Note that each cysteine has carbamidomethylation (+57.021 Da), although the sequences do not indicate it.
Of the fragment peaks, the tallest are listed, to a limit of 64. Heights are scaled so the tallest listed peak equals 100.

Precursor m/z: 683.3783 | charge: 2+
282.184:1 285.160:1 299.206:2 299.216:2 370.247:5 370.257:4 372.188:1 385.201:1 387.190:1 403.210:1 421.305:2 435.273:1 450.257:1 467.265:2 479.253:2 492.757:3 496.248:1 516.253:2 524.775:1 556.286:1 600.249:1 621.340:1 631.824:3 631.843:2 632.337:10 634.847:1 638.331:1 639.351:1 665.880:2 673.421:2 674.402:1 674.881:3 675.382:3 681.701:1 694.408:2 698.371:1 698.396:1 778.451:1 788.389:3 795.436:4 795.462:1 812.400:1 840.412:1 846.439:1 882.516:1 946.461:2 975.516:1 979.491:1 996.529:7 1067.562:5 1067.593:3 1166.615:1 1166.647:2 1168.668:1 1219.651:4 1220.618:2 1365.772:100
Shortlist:
* KAVANSTSATFLR, probability 0.85
* other, probability 0.15
Modifications: none
Elemental formula: C59H100N18O19
Monoisotopic mass: 1364.7412 Da
Share of listed intensity explained: 16%
Bond coverage: 5 of 12
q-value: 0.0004
Neutral mass: 1364.742 Da
Annotated peaks: b_3-NH3 (282.184), b_3 (299.206), b_4 (370.247), y_3 (435.273), b_5-NH3 (467.265), y_7 (795.436), y_9-NH3 (979.491), y_9 (996.529), y_10 (1067.562), y_11 (1166.615), y_12-H2O (1219.651), y_12-NH3 (1220.618)

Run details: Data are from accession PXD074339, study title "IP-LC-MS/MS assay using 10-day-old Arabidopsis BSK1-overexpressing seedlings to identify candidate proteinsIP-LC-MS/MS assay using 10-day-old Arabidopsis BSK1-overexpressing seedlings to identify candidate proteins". Sample organism: Arabidopsis thaliana. Conditions of this sample: material: seedlings; time: 10 days; extract: anti-GFP immunoprecipitation. Proteins were subjected to digestion with trypsin. Run on timsTOF Pro, fragmented with CID.